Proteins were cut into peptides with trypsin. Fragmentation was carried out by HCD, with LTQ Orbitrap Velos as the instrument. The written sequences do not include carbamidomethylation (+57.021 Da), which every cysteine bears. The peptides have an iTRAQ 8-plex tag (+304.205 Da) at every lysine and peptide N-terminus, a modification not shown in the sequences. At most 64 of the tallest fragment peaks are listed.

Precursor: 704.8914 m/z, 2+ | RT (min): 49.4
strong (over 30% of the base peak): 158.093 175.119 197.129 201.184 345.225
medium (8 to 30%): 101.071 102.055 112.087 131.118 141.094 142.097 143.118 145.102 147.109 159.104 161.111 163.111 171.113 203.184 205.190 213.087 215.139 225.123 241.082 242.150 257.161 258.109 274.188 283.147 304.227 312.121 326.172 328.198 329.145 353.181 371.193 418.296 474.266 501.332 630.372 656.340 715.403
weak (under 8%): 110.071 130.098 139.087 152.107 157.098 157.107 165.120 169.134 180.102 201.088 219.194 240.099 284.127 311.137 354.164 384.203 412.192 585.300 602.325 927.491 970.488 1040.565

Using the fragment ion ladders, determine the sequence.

Neutral mass 1407.768 Da (precursor m/z 704.8914, 2+).

y fragments, read from the C-terminus, starting with one water and one proton (19.018):
y1 175.119: +156.101 = R
y2 274.188: +99.069 = V
y3 345.225: +71.037 = A
y4 474.266: +129.041 = E
y5 602.325: +128.059 = Q
y6 715.403: +113.078 = L/I
Step from the last y ion to MH+: 693.37 = a gap, not read here

That gives <gap 693.37>LQEAVR; these steps do not settle the rest. Each L may be isoleucine.

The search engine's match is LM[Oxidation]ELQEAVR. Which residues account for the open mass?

- [iTRAQ8plex]-LM[Oxidation]E: calculated 693.367, observed 693.37
Calculated mass 1407.770 Da; observed 1407.768 Da.

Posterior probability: 99%
Interpreted peaks: Q immonium at 101.071; E immonium at 102.055; R-NH3 immonium at 112.087; y1-H2O at 157.107; y1-NH3 at 158.093; y1 at 175.119; y2-NH3 at 257.161; y2 at 274.188; int(QEA-H2O) at 311.137; y3-NH3 at 328.198; int(QEA) at 329.145; y3 at 345.225; int(ELQ-H2O) at 353.181; int(ELQ) at 371.193; b1 at 418.296; y4 at 474.266; b2-CH4SO at 501.332; y5-NH3 at 585.300; y5 at 602.325; b3-CH4SO at 630.372; y6 at 715.403; y8-CH4SO at 927.491